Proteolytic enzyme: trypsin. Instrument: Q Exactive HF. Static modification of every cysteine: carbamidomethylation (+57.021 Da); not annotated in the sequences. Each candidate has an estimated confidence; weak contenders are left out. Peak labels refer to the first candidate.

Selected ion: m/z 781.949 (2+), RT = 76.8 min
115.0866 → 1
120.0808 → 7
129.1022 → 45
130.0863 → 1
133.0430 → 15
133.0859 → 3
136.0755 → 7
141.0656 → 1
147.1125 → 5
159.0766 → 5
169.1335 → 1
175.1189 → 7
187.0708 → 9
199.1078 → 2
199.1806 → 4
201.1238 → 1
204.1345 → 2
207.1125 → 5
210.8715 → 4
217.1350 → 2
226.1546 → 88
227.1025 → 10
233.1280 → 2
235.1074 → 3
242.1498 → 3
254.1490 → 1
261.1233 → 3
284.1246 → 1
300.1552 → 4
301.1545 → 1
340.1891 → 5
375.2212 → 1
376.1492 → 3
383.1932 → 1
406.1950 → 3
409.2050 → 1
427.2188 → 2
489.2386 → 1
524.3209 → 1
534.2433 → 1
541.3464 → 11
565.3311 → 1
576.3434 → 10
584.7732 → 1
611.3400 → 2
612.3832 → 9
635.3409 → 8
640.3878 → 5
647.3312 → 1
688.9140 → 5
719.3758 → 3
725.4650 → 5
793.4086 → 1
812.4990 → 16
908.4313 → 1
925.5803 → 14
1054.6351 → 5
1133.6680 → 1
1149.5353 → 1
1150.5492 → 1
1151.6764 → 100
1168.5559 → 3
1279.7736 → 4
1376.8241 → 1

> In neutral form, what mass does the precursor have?
M = (m/z − 1.00728) × 2 = 1561.883 Da.

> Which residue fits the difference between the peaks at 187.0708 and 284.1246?
The separation is 97.0538, consistent with proline (P) at residue mass 97.0528.

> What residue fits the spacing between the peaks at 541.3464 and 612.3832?
The observed gap, 71.0368, agrees with the residue mass of alanine (A), 71.0371.

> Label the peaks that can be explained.
  175.1189 y1 +R
  541.3464 y5
  612.3832 y6 +A
  725.4650 y7 +L
  812.4990 y8 +S
  925.5803 y9 +L
  1054.6351 y10 +E
  1151.6764 y11 +P
  576.3434 y11++
  1279.7736 y12 +K
  640.3878 y12++
  1376.8241 y13 +P
  688.9140 y13++
  187.0708 b2 +GE
  284.1246 b3 +P
  524.3209 y5-NH3
  1133.6680 y11-H2O
  159.0766 a2
  199.1078 int. EP-CO
  201.1238 int. LS
  226.1546 int. PK
  227.1025 int. EP
  340.1891 int. PEL
  427.2188 int. PELS
  565.3311 int. PKPEL
  611.3400 int. PELSLA

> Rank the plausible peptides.
GEPKPELSLAPVAVR [0.99]